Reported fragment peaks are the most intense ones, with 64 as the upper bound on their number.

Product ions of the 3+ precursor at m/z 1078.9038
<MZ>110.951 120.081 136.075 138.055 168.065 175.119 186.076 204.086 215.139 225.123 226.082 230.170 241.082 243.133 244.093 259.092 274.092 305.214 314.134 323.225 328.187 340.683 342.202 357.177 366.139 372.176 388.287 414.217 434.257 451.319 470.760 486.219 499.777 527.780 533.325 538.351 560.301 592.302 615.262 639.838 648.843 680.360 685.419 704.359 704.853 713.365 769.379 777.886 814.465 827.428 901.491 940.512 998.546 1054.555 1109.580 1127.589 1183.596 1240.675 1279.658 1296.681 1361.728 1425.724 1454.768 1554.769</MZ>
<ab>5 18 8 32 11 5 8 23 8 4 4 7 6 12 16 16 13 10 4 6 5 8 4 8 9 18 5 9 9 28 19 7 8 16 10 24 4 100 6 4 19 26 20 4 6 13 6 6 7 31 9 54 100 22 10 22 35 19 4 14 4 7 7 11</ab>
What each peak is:
451.319	y1+ +K[TMTpro]
538.351	y2+ +S
685.419	y3+ +F
814.465	y4+ +E
901.491	y5+ +S
998.546	y6+ +P
499.777	y6++
1127.589	y7+ +E
1240.675	y8+ +I
1454.768	y10+ +DV
434.257	b1+ +[TMTpro]-E
533.325	b2+ +V
680.360	b3+ +M[Oxidation]
827.428	b4+ +F
940.512	b5+ +L
1054.555	b6+ +N
1183.596	b7+ +E
1296.681	b8+ +L
1425.724	b9+ +E
1554.769	b10+ +E
1109.580	y7-H2O+
1279.658	b8-NH3+
1361.728	b9-CH4SO+
215.139	internal EL-CO
225.123	internal EL-H2O
226.082	internal NE-H2O
241.082	internal EE-H2O
243.133	internal EL
244.093	internal NE
259.092	internal EE
314.134	internal EPS
328.187	internal LDV
342.202	internal ILD
357.177	internal LNE
372.176	internal ELE
486.219	internal NELE
120.081	Imm-F
305.214	whole tag
Peptide candidates:
1. [TMTpro]-EVM[Oxidation]FLNELEEILDVIEPSEFSK[TMTpro] [secure]
PTMs: a TMTpro tag on the N-terminus, oxidation on M3 and a TMTpro tag on K22; Chemical formula: C134[13C]14H234N26[15N]4O47S; Error: -0.6 ppm; Intensity explained: 64%; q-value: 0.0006; Source protein: Serine/threonine-protein phosphatase 2A 56 kDa regulatory subunit delta isoform (PPP2R5D, Q14738); Protein positions: 377-398; Organism: Homo sapiens; Measured neutral mass: 3233.690 Da; Order not fixed by the main ion series: D13-V14

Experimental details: Species: Homo sapiens. The protease here was trypsin. Acquisition details: instrument Orbitrap Exploris 480, fragmentation HCD.